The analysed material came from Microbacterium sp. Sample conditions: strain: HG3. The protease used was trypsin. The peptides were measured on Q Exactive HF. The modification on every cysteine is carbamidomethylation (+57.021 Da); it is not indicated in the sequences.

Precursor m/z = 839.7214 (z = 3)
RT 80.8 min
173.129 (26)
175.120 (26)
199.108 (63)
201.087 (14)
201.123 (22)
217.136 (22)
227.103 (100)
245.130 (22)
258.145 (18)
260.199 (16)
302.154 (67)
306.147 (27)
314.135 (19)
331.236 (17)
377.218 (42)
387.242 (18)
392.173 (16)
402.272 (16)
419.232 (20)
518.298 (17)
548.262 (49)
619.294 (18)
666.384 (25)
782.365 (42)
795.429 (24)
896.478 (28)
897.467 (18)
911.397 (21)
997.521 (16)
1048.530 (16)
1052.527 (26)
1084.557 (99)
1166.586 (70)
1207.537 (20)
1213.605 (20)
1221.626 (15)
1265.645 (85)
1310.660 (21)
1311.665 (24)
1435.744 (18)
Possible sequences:
* VTGFLEEEGMNPESTTETYAAIK: 90%
PTMs: none
Chemical formula: C109H169N25O41S
Precursor error: -8.1 ppm
Matched intensity: 38%
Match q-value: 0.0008
Order not shown by the fragments: V1-T2, F4-L5, E6-N11, T18-Y19, I22-K23
Identified fragments: 173.129: a2; 201.123: b2; 258.145: b3; 260.199: y2; 306.147: int TGF; 314.135: int PES; 331.236: y3; 402.272: y4; 419.232: int TGFL; 518.298: b5; 666.384: y6; 795.429: y7; 896.478: y8; 997.521: y9; 1084.557: y10; 1207.537: b11; 1213.605: y11; 1310.660: y12; 1311.665: y12 isotope